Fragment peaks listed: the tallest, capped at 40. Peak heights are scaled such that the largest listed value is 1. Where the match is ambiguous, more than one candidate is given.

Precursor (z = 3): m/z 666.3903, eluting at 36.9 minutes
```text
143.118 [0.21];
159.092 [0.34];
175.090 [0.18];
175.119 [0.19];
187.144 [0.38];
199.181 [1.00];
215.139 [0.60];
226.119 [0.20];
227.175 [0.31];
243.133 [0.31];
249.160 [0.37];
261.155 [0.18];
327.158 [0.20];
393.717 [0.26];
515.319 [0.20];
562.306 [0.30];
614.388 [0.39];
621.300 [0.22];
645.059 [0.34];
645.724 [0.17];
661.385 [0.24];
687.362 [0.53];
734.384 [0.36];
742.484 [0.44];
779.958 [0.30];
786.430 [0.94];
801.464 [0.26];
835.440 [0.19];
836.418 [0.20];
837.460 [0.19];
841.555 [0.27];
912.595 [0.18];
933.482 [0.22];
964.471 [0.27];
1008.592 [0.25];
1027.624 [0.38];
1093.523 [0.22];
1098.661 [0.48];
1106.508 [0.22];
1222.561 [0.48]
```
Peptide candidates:
  M[Oxidation]LRGVNVLADAVKVTLGPK | 99%
Modifications: oxidation on M1
Molecular formula: C88H157N25O25S
Calculated mass: 1996.1503 Da
Precursor mass error: -0.6 ppm
Matched intensity: 37%
Backbone bonds with an ion: 9 of 18
Observed mass: 1996.149 Da
Order not fixed by the main ion series: M1-N6, T15-K19
Matched peaks:
249.160: y5-H2O++
393.717: b7++
515.319: y5
614.388: y6
645.059: p-CH4SO+++
687.362: b6
742.484: y7
786.430: b7
841.555: y8
912.595: y9
1027.624: y10
1098.661: y11
Looks chimeric with: FRSETITEEELVGLMNK (3+), giving y2 261.155, y5 562.306, b5 621.300, b6 734.384, b8 964.471, b9 1093.523, b10 1222.561

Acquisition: The proteins were cleaved with trypsin. The instrument was Q Exactive, and the fragmentation method was HCD.